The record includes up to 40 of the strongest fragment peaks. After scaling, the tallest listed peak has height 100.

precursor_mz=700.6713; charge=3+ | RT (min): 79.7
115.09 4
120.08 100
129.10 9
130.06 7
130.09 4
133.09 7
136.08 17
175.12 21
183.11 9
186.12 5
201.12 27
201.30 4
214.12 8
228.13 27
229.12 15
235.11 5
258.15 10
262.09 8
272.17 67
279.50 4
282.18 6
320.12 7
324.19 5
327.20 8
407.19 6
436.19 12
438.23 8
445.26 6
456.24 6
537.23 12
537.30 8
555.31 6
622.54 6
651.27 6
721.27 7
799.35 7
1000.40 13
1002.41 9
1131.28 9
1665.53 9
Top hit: EVLNVIFGDLSDFNTC[+57.0215]EK
Confidence in the match: 90%
Mods: carbamidomethylation on C16 | Calculated monoisotopic mass: 2098.9881 Da | Precursor error: +1.9 ppm | Explained intensity: 59% | Cleavages seen: 7 of 17 | Measured neutral mass: 2098.992 Da
Interpreted peaks: 120.08 = immonium F, 129.10 = y1-H2O, 130.09 = y1-NH3, 186.12 = internal-NV-CO, 201.12 = a2, 214.12 = internal-NV, 228.13 = internal-LN, 229.12 = b2, 258.15 = y2-H2O, 262.09 = internal-TC[+57.0215], 320.12 = internal-FGD, 324.19 = b3-H2O, 327.20 = internal-VLN, 436.19 = y3, 438.23 = b4-H2O, 456.24 = b4, 537.23 = y4, 537.30 = b5-H2O, 555.31 = b5, 651.27 = y5, 1000.40 = y8

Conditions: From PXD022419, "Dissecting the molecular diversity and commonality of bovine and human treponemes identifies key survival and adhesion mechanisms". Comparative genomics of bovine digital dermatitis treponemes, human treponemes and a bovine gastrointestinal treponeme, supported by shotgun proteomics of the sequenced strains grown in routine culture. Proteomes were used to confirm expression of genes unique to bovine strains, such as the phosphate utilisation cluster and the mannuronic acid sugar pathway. Proteins were cut into peptides with trypsin. Measured on Q Exactive.